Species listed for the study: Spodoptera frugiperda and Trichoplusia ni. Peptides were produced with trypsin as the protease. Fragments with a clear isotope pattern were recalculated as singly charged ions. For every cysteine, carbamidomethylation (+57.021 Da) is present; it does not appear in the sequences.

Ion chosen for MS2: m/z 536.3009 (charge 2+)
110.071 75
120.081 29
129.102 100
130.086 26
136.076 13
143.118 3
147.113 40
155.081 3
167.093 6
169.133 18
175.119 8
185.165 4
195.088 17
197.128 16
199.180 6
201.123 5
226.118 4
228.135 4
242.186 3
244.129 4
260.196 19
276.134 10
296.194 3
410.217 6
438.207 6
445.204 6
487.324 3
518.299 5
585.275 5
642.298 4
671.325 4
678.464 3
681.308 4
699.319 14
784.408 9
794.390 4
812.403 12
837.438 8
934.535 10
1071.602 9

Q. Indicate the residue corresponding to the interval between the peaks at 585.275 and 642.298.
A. The observed gap, 57.023, agrees with the residue mass of glycine (G), 57.021.

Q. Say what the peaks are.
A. 147.113 (y1), 260.196 (y2), 487.324 (y5), 934.535 (y10), 195.088 (b2), 438.207 (b5), 585.275 (b6), 642.298 (b7), 699.319 (b8), 812.403 (b9), 129.102 (y1-H2O), 130.086 (y1-NH3), 242.186 (y2-H2O), 681.308 (b8-H2O), 794.390 (b9-H2O), 167.093 (a2), 671.325 (a8), 784.408 (a9), 226.118 (internal GSV-H2O), 228.135 (internal GGL), 244.129 (internal GSV), 110.071 (imm. H), 120.081 (imm. F)

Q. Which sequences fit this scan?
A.
  HGGSVFGGLLK, 99%